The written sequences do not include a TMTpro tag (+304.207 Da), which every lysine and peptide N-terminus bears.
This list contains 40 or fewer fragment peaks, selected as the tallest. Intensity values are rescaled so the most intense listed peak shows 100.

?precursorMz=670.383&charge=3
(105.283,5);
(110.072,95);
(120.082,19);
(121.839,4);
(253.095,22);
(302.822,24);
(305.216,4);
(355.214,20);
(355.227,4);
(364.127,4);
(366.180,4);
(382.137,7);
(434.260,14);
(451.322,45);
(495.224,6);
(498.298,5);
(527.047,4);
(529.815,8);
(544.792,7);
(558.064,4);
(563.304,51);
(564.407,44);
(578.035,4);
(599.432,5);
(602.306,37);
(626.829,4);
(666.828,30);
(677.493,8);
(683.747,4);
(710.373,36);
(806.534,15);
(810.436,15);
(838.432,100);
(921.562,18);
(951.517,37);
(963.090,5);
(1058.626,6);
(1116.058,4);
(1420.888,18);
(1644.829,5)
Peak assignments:
imm. H	110.07
imm. F	120.08
internal-HD	253.10
intact tag	305.22
internal-HDE-H2O	364.13
internal-IHD	366.18
internal-HDE	382.14
b1	434.26
y1	451.32
internal-IHDE	495.22
y6++	529.82
b6++	544.79
b2	563.30
y2	564.41
b7++	602.31
b8++	666.83
y3	677.49
b3	710.37
y4	806.53
a4	810.44
b4	838.43
y5	921.56
b5	951.52
y6	1058.63
Peptide call: EEFQIHDELLK
Reliability: confident
Modifications: only the fixed ones; Theoretical neutral mass: 2008.1126 Da; Backbone bonds with an ion: 10 of 10; Taxon: Mus musculus; Residues whose order the peaks leave open: none

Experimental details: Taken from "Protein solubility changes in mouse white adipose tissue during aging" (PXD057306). The biological source of the sample is Mus musculus. The sample: run type: fraction series; material: white adipose tissue; fraction: basic pH reverse phase fraction 26. Protease for the digest: trypsin. Spectra were recorded on Q Exactive HF using HCD fragmentation.